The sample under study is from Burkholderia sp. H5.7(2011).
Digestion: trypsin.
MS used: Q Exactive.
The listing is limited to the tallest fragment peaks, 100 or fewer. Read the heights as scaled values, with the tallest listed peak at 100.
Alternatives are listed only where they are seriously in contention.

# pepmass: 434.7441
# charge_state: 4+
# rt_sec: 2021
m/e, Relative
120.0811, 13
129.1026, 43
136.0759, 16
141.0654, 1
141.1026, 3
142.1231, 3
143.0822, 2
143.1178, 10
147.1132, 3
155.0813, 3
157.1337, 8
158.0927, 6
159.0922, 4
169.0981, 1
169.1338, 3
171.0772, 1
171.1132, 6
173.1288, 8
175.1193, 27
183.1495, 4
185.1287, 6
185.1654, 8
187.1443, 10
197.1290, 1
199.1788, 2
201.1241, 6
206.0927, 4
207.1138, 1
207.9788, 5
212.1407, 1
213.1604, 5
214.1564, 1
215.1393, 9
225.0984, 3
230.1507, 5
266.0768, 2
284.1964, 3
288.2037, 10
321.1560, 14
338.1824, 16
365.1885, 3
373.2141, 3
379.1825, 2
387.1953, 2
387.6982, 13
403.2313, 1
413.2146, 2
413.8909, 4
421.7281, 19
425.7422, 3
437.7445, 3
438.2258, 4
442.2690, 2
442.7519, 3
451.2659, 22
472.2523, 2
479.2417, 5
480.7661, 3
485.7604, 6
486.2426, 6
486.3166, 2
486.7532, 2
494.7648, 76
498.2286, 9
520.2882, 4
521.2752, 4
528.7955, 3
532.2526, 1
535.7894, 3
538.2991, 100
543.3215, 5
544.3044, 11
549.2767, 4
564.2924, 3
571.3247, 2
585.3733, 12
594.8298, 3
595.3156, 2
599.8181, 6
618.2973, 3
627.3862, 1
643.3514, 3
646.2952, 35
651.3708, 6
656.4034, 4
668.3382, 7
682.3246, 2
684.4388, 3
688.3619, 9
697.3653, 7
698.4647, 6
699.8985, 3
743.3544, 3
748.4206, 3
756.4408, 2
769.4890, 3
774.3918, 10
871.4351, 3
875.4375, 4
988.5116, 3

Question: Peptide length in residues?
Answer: Number of residues: 14.

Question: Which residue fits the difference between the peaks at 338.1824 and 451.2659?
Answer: The separation is 113.0835, consistent with leucine or isoleucine (L/I) at residue mass 113.0841.

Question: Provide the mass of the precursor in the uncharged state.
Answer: A neutral mass of 1734.947 Da follows from (m/z − 1.00728) × 4.

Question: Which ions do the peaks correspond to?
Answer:
- y1, 175.1193
- y2, 338.1824
- y3, 451.2659
- y4, 538.2991
- y11++, 697.3653
- b2, 215.1393
- b7++, 437.7445
- b8, 988.5116
- b8++, 494.7648
- b11++, 643.3514
- b12++, 699.8985
- b13+++, 521.2752
- y1-NH3, 158.0927
- y2-NH3, 321.1560
- y4-H2O, 520.2882
- y11-H2O++, 688.3619
- b2-H2O, 197.1290
- b8-H2O++, 485.7604
- b8-NH3++, 486.2426
- a2, 187.1443
- int(LS-CO), 173.1288
- int(LS), 201.1241
- int(TK-H2O), 212.1407
- int(TK), 230.1507
- int(PYRD), 532.2526
- int(PYRDN), 646.2952
- Imm-Y, 136.0759

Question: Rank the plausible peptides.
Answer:
- LTKPYRDNPLSLYR, 99%

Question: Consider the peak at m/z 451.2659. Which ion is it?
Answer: The peak at m/z 451.2659 is the ion y3, which here means the last 3 residues (LYR), charge 1+.

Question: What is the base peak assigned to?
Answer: The m/z 538.2991 peak is y4, meaning the last 4 residues (SLYR), charge 1+.